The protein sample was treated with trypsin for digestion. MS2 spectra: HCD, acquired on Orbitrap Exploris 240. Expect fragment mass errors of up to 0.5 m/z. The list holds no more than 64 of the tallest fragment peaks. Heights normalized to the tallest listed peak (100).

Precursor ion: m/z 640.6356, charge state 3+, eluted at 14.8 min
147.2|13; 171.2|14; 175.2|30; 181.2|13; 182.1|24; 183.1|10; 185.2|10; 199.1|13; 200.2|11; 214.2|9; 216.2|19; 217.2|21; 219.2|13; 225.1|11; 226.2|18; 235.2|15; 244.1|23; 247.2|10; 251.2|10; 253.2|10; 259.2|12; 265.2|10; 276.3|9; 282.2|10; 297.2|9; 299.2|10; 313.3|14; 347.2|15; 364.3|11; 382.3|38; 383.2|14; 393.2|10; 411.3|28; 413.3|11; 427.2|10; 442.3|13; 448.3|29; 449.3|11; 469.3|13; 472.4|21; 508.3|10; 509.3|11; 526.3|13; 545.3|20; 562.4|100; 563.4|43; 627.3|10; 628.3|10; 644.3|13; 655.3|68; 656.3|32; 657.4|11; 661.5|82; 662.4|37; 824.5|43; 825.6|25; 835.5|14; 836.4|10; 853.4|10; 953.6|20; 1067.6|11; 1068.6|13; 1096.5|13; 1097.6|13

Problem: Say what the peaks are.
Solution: [(175.2, "y1+"), (217.2, "a2+"), (235.2, "b4++"), (259.2, "y2-NH3+"), (276.3, "y2+"), (347.2, "y3+"), (364.3, "b3-H2O+"), (382.3, "b3+"), (383.2, "b3+ M+1"), (427.2, "b8++"), (448.3, "y4+"), (449.3, "y4+ M+1"), (469.3, "b4+"), (508.3, "b5-H2O+"), (526.3, "b5+"), (545.3, "y5-NH3+"), (562.4, "y5+"), (563.4, "y5+ M+1"), (627.3, "a6+"), (655.3, "b6+"), (656.3, "b6+ M+1"), (661.5, "y6+"), (662.4, "y6+ M+1"), (824.5, "y7+"), (825.6, "y7+ M+1"), (835.5, "b8-H2O+"), (853.4, "b8+"), (953.6, "y8+"), (1067.6, "y9+"), (1096.5, "b10+")]

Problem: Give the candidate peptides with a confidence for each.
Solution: MIHSGEPTNEYVNTATR [high, 99%]

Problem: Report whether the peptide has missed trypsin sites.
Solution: Zero.